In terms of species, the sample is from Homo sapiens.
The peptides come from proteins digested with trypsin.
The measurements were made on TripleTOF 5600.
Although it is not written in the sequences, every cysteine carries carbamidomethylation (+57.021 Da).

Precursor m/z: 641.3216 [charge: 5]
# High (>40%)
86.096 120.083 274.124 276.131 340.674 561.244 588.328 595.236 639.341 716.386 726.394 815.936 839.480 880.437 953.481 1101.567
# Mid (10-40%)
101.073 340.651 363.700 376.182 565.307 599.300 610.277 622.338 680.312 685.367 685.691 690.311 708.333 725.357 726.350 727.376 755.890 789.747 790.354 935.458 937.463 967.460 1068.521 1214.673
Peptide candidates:
  ICTWFQAELTSVHSQAELDFLSHNLQK, 90%
PTMs: only the fixed ones
Calculated mass: 3201.5553 Da
Error: +5.1 ppm
Intensity explained: 44%
Neutral mass: 3201.572 Da
Assigned peaks: 86.096 [L/I immonium] | 101.073 [Q immonium] | 120.083 [F immonium] | 274.124 [b(2)] | 363.700 [y(6)^2] | 561.244 [b(4)] | 595.236 [int. CTWF] | 622.338 [y(5)-17] | 690.311 [b(5)-18] | 708.333 [b(5)] | 726.394 [y(6)] | 789.747 [y(21)^3] | 839.480 [y(7)] | 1101.567 [y(9)] | 1214.673 [y(10)]